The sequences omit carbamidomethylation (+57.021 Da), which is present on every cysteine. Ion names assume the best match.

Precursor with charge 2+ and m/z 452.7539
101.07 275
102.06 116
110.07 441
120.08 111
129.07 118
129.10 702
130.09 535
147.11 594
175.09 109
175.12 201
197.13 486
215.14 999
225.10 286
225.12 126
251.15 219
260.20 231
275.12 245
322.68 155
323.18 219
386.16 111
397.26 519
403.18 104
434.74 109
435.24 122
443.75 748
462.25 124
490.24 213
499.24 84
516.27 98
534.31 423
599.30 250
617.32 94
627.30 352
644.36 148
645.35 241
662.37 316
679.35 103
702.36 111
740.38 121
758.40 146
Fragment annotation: y1 +K 147.11, y2 +L 260.20, y3 +H 397.26, y4 +H 534.31, y5 +Q 662.37, b6 758.40, y1-H2O 129.10, y1-NH3 130.09, y5-NH3^2 323.18, b2-H2O 225.12, b4-H2O 490.24, b5-H2O 627.30, b6-H2O 740.38, a1 102.06, a2 215.14, p-H2O^2 443.75, int(HL) 251.15, int(HH) 275.12, int(QHH) 403.18, int(IQHH) 516.27, immonium Q 101.07, immonium H 110.07
Candidate: EIQHHLK
Assignment confidence: 95%
Mods: none
Molecular formula: C40H65N13O11
Monoisotopic mass: 903.4926 Da
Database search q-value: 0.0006
Neutral mass: 903.493 Da

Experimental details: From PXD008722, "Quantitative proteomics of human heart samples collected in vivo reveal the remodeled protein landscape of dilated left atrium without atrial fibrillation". Material from Homo sapiens was analysed. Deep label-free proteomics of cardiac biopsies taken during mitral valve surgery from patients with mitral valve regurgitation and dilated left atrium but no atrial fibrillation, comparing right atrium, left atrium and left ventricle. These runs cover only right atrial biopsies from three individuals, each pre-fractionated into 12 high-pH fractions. Sample conditions: material: right atrium biopsy; clinical group: mitral valve regurgitation; fraction: 7. Protein cleavage by trypsin. Instrument and fragmentation method: Q Exactive, HCD.